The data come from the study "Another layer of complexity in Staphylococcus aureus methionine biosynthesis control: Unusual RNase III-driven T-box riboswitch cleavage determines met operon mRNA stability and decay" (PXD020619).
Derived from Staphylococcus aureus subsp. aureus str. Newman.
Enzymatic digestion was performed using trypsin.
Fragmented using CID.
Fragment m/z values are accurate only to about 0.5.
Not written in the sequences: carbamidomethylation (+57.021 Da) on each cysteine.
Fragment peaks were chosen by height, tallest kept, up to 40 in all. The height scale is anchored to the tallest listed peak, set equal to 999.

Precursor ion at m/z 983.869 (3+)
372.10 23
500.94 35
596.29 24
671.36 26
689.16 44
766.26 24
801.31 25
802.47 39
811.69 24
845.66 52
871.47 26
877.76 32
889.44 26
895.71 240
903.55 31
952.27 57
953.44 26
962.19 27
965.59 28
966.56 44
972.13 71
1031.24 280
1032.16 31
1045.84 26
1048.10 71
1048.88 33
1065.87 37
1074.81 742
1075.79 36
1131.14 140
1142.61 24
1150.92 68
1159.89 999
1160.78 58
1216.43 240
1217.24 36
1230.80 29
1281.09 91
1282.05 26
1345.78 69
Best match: EMEEIGLSTGLPLVLHGGTGIPTK[+8.0142]DIQK[+8.0142] (confidence 90%)
Modified residues: a heavy SILAC label on K24 and a heavy SILAC label on K28; Chemical formula: C117[13C]12H217N29[15N]4O42S; Theoretical neutral mass: 2948.5864 Da; Measured neutral mass: 2948.585 Da; Stretches of unproven order: E1-E3, T9-G10, P12-H16, G17-I21, P22-K28
Annotated peaks:
845.66: y7
1230.80: y12
895.71: y17++
952.27: y18++
1031.24: y20++
1074.81: y21++
1131.14: y22++
1159.89: y23++
1216.43: y24++
1281.09: y25++
802.47: b7
889.44: b8
671.36: b6-H2O
871.47: b8-H2O
1142.61: b11-H2O